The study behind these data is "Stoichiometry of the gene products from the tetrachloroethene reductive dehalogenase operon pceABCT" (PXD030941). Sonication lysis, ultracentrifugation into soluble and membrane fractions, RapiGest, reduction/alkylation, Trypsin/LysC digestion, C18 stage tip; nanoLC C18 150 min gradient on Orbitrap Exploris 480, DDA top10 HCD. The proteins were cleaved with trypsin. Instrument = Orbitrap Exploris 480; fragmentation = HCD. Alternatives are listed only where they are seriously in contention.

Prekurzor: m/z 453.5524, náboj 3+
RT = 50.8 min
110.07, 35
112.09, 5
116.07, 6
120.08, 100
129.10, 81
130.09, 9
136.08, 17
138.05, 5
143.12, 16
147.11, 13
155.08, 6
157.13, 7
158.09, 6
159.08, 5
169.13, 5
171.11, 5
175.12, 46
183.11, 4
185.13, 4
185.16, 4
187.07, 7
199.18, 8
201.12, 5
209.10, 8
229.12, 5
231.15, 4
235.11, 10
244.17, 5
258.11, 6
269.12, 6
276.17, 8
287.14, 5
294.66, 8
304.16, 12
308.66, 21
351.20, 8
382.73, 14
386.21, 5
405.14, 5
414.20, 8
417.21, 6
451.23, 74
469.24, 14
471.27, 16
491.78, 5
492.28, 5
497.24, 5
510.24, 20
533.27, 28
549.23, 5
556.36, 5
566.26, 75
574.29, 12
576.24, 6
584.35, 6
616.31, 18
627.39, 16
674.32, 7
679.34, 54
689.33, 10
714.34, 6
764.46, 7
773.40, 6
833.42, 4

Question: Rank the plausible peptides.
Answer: FKGEAM[+15.9949]LDFER
Assignment confidence: 98%

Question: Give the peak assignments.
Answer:
- 112.09: R-NH3 immonium
- 120.08: F immonium
- 158.09: y1-NH3
- 159.08: internal-GE-CO
- 175.12: y1
- 187.07: internal-GE
- 201.12: internal-LD-CO
- 229.12: internal-LD
- 258.11: internal-GEA
- 276.17: b2
- 287.14: y2-NH3
- 304.16: y2
- 386.21: internal-KGEA
- 405.14: internal-GEAM[+15.9949]
- 451.23: y3
- 533.27: b5
- 549.23: y4-NH3
- 566.26: y4
- 616.31: b6-CH4SO
- 679.34: y5
- 833.42: y7-CH4SO